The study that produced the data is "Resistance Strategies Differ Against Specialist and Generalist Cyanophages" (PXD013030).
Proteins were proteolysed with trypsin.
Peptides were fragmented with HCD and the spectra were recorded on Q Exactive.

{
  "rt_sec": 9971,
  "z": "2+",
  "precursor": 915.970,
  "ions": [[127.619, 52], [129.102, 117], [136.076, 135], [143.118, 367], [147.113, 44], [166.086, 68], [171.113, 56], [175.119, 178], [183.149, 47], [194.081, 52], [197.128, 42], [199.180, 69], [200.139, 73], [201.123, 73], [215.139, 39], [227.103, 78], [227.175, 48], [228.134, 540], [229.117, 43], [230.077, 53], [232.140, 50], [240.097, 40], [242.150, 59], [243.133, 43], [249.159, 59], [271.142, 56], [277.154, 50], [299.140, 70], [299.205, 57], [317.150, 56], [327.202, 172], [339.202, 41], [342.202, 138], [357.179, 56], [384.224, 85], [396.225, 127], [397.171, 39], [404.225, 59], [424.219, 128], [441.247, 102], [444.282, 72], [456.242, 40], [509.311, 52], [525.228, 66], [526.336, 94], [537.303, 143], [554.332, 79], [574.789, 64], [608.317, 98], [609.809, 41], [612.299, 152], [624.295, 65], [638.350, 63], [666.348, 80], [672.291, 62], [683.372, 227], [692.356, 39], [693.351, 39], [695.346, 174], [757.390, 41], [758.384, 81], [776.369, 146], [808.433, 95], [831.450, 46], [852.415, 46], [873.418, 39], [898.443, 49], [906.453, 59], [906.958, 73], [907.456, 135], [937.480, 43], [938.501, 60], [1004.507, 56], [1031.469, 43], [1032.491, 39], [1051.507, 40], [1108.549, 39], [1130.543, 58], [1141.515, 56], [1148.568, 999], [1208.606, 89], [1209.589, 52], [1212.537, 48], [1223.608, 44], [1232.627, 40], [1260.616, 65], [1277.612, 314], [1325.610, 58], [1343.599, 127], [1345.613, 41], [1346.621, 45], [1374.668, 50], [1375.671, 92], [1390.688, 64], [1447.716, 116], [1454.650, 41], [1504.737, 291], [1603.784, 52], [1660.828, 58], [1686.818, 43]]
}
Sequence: (+57.02)-LGVGGLEPNELSGFQTR (80%)
Measured neutral mass: 1829.925 Da
Peaks accounted for: 1148.568: y(10) | 228.134: b(2) | 143.118: a(1) | 1277.612: y(11) | 1504.737: y(14) | 683.372: b(7) | 175.119: y(1) | 695.346: y(6) | 327.202: b(3) | 907.456: precursor-NH3++ | 1447.716: y(13) | 441.247: b(5) | 608.317: y(5) | 808.433: y(7) | 526.336: a(6) | 384.224: b(4) | 554.332: b(6) | 227.103: internal EP | 200.139: a(2) | 201.123: internal LS | 906.958: precursor-H2O++ | 574.789: y(10)++ | 1390.688: y(12) | 404.225: y(3) | 1660.828: y(16) | 299.205: a(3) | 171.113: b(1) | 271.142: internal GVGG | 357.179: internal NEL | 243.133: internal LE | 937.480: y(8) | 1051.507: y(9) | 215.139: internal LE-CO